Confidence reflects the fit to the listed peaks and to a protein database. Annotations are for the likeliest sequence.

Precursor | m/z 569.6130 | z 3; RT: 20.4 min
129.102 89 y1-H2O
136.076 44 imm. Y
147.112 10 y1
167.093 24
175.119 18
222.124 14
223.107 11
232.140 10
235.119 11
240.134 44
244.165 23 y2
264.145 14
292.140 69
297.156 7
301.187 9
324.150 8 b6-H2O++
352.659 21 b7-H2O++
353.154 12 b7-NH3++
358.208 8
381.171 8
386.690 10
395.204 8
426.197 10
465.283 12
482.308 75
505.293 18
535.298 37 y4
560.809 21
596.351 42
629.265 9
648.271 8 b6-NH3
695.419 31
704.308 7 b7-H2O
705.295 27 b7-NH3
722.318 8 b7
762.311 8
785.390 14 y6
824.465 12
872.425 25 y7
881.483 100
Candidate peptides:
1. QEVHGNGLSSYPH[Carbamidomethyl]PK | 40%
Precursor neutral mass: 1705.817 Da

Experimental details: The sample derives from Escherichia coli. Peptides were generated by digestion with trypsin. Peptides were fragmented with HCD and the spectra were recorded on Q Exactive.